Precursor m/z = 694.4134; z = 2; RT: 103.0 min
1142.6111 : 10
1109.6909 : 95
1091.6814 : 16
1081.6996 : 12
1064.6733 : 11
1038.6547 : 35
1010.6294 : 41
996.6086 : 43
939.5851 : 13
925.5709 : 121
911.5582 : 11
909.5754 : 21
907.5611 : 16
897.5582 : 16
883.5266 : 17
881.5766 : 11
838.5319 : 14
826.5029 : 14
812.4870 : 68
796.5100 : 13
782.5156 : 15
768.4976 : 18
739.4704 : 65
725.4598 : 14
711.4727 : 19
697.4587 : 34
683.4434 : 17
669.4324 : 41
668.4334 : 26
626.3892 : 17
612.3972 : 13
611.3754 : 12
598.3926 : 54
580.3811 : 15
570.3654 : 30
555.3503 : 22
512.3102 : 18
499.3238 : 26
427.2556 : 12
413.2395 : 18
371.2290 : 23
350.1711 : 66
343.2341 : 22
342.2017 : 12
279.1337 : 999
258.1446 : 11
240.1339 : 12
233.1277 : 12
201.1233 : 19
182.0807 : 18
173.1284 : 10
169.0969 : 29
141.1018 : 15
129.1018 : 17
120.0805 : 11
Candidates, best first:
  VTGIKVVDLLAPY (confident)
Modifications: none
Elemental formula: C66H110N14O18
Calculated mass: 1386.8123 Da
Mass error: -0.0 ppm
Cleavages seen: 11 of 12
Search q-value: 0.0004
From protein: ATP synthase F(1) complex subunit beta, mitochondrial (ATP5F1B, P06576)
Location: 184-196
Measured neutral mass: 1386.812 Da
Order not shown by the fragments: V1-T2
Marked peaks: 141.1018: internal-AP-CO | 169.0969: internal-AP | 173.1284: a2 | 182.0807: y1 | 201.1233: b2 | 240.1339: b3-H2O | 258.1446: b3 | 279.1337: y2 | 342.2017: internal-DLL | 343.2341: a4 | 350.1711: y3 | 371.2290: b4 | 413.2395: internal-DLLA | 427.2556: internal-VVDL | 499.3238: b5 | 555.3503: b11 2+ | 580.3811: b6-H2O | 598.3926: b6 | 697.4587: b7 | 812.4870: b8 | 907.5611: b9-H2O | 925.5709: b9 | 1038.6547: b10 | 1081.6996: a11 | 1091.6814: b11-H2O | 1109.6909: b11

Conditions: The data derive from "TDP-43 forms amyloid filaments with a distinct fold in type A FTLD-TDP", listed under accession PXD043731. Biological source: Homo sapiens. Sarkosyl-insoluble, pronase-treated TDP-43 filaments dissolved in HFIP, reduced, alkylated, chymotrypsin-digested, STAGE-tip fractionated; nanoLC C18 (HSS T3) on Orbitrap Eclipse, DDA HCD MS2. Protease used: chymotrypsin. Fragmentation: HCD; instrument: Orbitrap Eclipse.